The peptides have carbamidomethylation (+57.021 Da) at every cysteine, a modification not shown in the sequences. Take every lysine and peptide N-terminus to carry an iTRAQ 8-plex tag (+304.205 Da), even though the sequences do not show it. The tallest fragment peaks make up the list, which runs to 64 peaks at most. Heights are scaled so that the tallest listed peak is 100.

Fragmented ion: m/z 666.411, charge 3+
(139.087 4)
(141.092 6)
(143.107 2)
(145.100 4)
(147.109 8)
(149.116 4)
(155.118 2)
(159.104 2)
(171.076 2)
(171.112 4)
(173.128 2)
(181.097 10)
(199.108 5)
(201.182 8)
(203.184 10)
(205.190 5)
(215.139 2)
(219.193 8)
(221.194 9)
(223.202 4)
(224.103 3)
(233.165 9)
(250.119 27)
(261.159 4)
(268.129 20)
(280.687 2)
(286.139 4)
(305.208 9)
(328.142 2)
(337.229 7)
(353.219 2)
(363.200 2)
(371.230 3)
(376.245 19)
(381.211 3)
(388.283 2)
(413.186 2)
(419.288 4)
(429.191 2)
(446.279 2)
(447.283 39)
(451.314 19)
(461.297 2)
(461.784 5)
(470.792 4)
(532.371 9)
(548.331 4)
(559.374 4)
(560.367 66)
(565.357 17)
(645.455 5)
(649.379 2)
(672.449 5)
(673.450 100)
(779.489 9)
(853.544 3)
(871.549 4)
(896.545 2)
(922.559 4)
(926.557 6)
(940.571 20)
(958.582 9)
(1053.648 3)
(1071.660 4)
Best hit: AAILPTSIFLTNK
Posterior probability: 0.99
Mods: only the fixed ones | Calculated monoisotopic mass: 1996.2182 Da | Share of listed intensity explained: 71% | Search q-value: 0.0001 | Species: Capra hircus | Measured neutral mass: 1996.211 Da
Labelled peaks: 171.112 = internal-PT-CO; 181.097 = internal-PT-H2O; 199.108 = internal-PT; 215.139 = internal-LT; 233.165 = internal-IF-CO; 261.159 = internal-IF; 268.129 = internal-PTS-H2O; 286.139 = internal-PTS; 305.208 = tag ion; 376.245 = b1+; 419.288 = a2+; 447.283 = b2+; 451.314 = y1+; 532.371 = a3+; 548.331 = y2-NH3+; 560.367 = b3+; 565.357 = y2+; 645.455 = a4+; 649.379 = y3-NH3+; 673.450 = b4+; 779.489 = y4+; 853.544 = b6-H2O+; 871.549 = b6+; 926.557 = y5+; 940.571 = b7-H2O+; 958.582 = b7+; 1053.648 = b8-H2O+; 1071.660 = b8+

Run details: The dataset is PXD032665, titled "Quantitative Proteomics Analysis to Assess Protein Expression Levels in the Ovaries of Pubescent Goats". Organism(s): Capra hircus. Experimental condition: strain: Anhui white goat; material: ovary; itraq mix: prepubertal and pubertal ovaries. The proteins had been digested by trypsin. The spectra were recorded on Q Exactive HF.